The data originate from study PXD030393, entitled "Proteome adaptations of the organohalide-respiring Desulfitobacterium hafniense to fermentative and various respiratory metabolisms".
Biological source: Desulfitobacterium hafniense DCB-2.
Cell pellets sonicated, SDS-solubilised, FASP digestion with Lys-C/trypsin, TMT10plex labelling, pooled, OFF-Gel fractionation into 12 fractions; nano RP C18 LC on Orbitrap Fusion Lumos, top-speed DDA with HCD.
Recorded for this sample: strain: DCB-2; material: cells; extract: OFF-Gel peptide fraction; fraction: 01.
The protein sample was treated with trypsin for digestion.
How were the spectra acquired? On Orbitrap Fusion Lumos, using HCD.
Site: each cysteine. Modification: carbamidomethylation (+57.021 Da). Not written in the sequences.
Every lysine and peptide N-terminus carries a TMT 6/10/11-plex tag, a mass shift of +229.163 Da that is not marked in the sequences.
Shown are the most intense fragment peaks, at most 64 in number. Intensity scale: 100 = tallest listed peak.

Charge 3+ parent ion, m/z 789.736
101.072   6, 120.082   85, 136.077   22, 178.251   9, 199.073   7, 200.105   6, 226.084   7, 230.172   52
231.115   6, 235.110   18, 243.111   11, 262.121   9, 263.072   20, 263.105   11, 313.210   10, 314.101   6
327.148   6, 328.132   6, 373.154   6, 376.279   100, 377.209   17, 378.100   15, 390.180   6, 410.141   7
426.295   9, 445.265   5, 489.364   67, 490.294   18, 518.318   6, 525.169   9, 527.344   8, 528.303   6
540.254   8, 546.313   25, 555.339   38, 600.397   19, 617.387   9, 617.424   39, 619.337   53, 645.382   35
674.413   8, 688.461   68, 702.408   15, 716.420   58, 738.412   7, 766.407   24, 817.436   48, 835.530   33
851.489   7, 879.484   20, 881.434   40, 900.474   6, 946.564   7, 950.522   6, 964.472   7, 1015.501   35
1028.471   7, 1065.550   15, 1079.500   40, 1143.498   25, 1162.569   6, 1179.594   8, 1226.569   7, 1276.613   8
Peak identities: 376.279: y1, 120.082: Imm-F, 688.461: y4, 489.364: y2, 619.337: b3, 230.172: intact tag, 817.436: b5-CH4SO, 881.434: b5, 1079.500: b7-CH4SO, 617.424: y3, 555.339: b3-CH4SO, 835.530: y5, 1143.498: b7, 766.407: b4, 263.072: internal-DM[Oxidation], 600.397: y3-NH3, 235.110: internal-FD-CO, 490.294: b2, 377.209: b1, 702.408: b4-CH4SO, 378.100: internal-DM[Oxidation]D, 263.105: internal-FD, 243.111: internal-NQ, 426.295: b2-CH4SO, 262.121: internal-FN, 525.169: internal-FDM[Oxidation]D, 1226.569: b8-CH4SO, 946.564: y6-NH3, 964.472: b6-CH4SO, 738.412: a4, 410.141: internal-FDM[Oxidation], 1028.471: b6, 101.072: Imm-Q, 390.180: internal-FNQ, 200.105: internal-AQ
Candidates, best first:
1. M[Oxidation]LEFDM[Oxidation]DFNQFAQIK	0.99
Modifications: oxidation on M1 and oxidation on M6
Bonds covered: 12 of 14
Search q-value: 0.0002
Organism: Desulfitobacterium hafniense
Observed mass: 2366.186 Da
Order not shown by the fragments: F8-Q10